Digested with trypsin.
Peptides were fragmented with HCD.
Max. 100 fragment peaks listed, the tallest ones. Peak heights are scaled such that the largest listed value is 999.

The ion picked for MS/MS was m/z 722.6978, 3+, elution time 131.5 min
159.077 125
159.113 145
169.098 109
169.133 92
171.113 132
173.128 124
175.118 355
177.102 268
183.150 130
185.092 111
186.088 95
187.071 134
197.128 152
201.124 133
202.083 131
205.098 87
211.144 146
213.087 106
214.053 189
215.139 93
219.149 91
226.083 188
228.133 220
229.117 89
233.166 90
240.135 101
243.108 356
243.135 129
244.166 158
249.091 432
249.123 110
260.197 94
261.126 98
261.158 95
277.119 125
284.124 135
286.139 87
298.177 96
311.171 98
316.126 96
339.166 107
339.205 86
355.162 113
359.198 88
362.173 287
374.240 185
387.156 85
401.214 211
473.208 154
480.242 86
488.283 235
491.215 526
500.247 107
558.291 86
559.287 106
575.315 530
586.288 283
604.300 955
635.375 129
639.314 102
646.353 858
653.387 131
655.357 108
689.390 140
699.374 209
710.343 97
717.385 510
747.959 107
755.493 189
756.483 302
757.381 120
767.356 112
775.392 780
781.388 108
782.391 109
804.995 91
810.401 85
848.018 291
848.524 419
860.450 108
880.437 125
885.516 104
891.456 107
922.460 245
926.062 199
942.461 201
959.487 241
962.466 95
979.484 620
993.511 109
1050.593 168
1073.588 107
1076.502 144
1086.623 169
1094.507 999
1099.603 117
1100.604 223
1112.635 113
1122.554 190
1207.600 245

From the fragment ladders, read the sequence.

The precursor at m/z 722.6978, charge 3+, has a neutral mass of 2165.072 Da.

Starting from water plus a proton (19.018), the y series reads from the C-terminus:
y2 260.197: +241.179 = perhaps K + L/I (order unknown)
y3 374.240: +114.043 = N
y4 488.283: +114.043 = N
y5 575.315: +87.032 = S
y6 646.353: +71.038 = A
y7 775.392: +129.039 = E
y8 922.460: +147.068 = F
y9 979.484: +57.024 = G
y10 1094.507: +115.023 = D
y11 1207.600: +113.093 = L/I
From the last y ion to the whole peptide (MH+): 958.48 = a gap, not read here

We read the b series from the N-terminus, starting from a proton (1.007):
b2 249.091: +248.084 = perhaps M(+15.99) + T (order unknown)
b3 362.173: +113.082 = L/I
b4 491.215: +129.042 = E
b5 604.300: +113.085 = L/I
b6 717.385: +113.085 = L/I
b8 959.487: +242.102 = perhaps N + Q (order unknown)

Putting the steps together: <gap 248.084>LELL<gap 242.102>LDGFEASNN<gap 241.179>. This is not a full sequence. Any L could be I.

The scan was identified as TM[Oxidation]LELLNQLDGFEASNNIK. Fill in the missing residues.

248.084 Da is TM[Oxidation], whose residues add up to 248.083.
242.102 Da is NQ, whose residues add up to 242.102.
241.179 Da is IK, whose residues add up to 241.179.
Its calculated mass is 2165.067 Da, and the precursor gives 2165.072.

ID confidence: 99%
Identified fragments: 159.077: AS internal, 177.102: GF-CO internal, 185.092: b2-CH4SO, 201.124: LD-CO internal, 202.083: SN internal, 205.098: GF internal, 215.139: LE-CO internal, 228.133: LN internal, 229.117: LD internal, 243.108: NQ internal, 243.135: LE internal, 249.091: b2, 249.123: FE-CO internal, 260.197: y2, 261.126: M[Oxidation]L internal, 277.119: FE internal, 286.139: LDG internal, 298.177: b3-CH4SO, 316.126: SNN internal, 362.173: b3, 374.240: y3, 473.208: b4-H2O, 488.283: y4, 491.215: b4, 558.291: y5-NH3, 575.315: y5, 586.288: b5-H2O, 604.300: b5, 646.353: y6, 653.387: b6-CH4SO, 689.390: a6, 699.374: b6-H2O, 717.385: b6, 757.381: y7-H2O, 775.392: y7, 922.460: y8, 942.461: b8-NH3, 959.487: b8, 962.466: y9-NH3, 979.484: y9, 1076.502: y10-H2O, 1094.507: y10, 1207.600: y11